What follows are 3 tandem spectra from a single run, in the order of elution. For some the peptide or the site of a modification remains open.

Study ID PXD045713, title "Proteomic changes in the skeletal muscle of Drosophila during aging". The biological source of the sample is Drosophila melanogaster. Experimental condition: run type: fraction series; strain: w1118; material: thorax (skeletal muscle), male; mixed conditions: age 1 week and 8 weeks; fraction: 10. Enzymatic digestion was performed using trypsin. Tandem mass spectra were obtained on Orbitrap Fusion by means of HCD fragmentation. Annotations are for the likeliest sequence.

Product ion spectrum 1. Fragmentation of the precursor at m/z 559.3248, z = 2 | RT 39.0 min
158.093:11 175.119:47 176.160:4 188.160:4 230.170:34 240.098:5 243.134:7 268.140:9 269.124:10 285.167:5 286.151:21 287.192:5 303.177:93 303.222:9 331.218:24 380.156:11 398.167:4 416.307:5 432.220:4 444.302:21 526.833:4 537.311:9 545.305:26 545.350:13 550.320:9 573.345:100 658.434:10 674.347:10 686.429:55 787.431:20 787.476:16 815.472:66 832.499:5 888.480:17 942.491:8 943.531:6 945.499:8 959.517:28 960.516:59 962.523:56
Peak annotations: y(1) at 175.119 | y(2) at 303.177 | y(3) at 432.220 | y(4) at 545.305 | y(5) at 674.347 | y(6) at 787.431 | b(1) at 331.218 | b(2) at 444.302 | b(3) at 573.345 | b(4) at 686.429 | b(5) at 815.472 | b(6) at 943.531 | y(1)-NH3 at 158.093 | y(2)-H2O at 285.167 | y(2)-NH3 at 286.151 | a(1) at 303.222 | a(2) at 416.307 | a(3) at 545.350 | a(4) at 658.434 | a(5) at 787.476 | parent-H2O²⁺ at 550.320 | internal LE at 243.134 | intact tag at 230.170
Proposed sequence: (tmt)-TLELEQR
Match confidence: 95%
Modifications: a TMT 6/10/11-plex tag on the N-terminus; Chemical formula: C45[13C]4H85N12[15N]O16; Order taken from the database: none

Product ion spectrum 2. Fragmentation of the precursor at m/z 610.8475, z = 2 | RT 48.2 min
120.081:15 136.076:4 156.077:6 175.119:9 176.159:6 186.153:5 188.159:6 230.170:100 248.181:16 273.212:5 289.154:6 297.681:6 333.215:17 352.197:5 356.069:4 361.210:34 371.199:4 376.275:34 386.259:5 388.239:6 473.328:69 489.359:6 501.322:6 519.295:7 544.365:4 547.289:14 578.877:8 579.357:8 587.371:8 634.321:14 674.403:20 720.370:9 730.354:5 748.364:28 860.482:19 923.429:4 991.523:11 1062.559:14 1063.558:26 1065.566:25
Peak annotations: y(1) at 376.275 | y(2) at 473.328 | y(3) at 587.371 | y(4) at 674.403 | b(3) at 547.289 | b(4) at 634.321 | b(5) at 748.364 | b(5)-H2O at 730.354 | a(3) at 519.295 | a(5) at 720.370 | intact tag at 230.170
Proposed sequence: (tmt)-ETSSNPK(tmt)
Match confidence: 55%

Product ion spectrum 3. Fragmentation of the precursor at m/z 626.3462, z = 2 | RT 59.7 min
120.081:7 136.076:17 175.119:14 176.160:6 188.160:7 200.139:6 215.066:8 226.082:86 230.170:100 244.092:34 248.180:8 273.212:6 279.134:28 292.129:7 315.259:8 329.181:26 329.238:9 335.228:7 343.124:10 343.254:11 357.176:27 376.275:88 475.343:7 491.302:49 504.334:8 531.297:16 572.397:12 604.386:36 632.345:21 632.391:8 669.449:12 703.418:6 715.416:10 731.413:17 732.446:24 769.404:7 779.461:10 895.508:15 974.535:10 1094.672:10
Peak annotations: y(1) at 376.275 | y(2) at 491.302 | y(3) at 604.386 | y(4) at 732.446 | y(5) at 895.508 | b(2) at 244.092 | b(3) at 357.176 | y(4)-NH3 at 715.416 | b(2)-H2O at 226.082 | a(3) at 329.181 | internal YQ at 292.129 | Imm-Y at 136.076 | intact tag at 230.170
Proposed sequence: (ac)-SNLYQIDK(tmt)
Match confidence: 90%
Modifications: acetylation on the N-terminus and a TMT 6/10/11-plex tag on K8; Chemical formula: C53[13C]4H91N12[15N]O18; Order taken from the database: S1-N2